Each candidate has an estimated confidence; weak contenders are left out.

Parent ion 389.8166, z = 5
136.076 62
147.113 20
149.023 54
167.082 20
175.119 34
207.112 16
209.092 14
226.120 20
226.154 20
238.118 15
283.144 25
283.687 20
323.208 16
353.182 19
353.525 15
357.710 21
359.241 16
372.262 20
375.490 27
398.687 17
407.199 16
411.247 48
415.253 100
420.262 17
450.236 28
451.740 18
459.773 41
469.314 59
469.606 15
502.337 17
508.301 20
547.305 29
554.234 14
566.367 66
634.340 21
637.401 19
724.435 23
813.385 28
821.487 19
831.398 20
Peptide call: NKPGPYSSVPPPSAPPPKK
Est. probability: 0.99
Runners-up: none in contention
Molecular formula: C90H141N23O25
Calculated mass: 1944.0469 Da
Mass error: -0.1 ppm
Explained intensity: 55%
Bond coverage: 10 of 18
Protein: Nucleolar and coiled-body phosphoprotein 1 (NOLC1, Q14978)
Location: 284-302
Protein's organism: Homo sapiens
Precursor neutral mass: 1944.047 Da
Residues whose order the peaks leave open: N1-S8, P17-K18
Annotation: y1 = 147.113, y3 = 372.262, y4 = 469.314, y5 = 566.367, y5(2+) = 283.687, y6 = 637.401, y7 = 724.435, y8 = 821.487, y8(2+) = 411.247, y9(2+) = 459.773, y10(2+) = 508.301, b8 = 831.398, b2-17 = 226.120, b8-18 = 813.385, b8-18(2+) = 407.199, int KP = 226.154, int PPK = 323.208, int PPSA = 353.182, int PPPK = 420.262, int PPPSA = 450.236, immonium Y = 136.076

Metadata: The sample analysed here came from Homo sapiens. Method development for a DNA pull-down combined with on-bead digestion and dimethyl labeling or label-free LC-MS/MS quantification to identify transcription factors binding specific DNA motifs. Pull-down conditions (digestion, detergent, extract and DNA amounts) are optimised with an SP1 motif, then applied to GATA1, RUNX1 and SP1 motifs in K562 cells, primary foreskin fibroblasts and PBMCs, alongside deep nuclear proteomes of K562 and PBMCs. Experimental condition: method: label-free. Protease used: trypsin. Fragmentation type: HCD.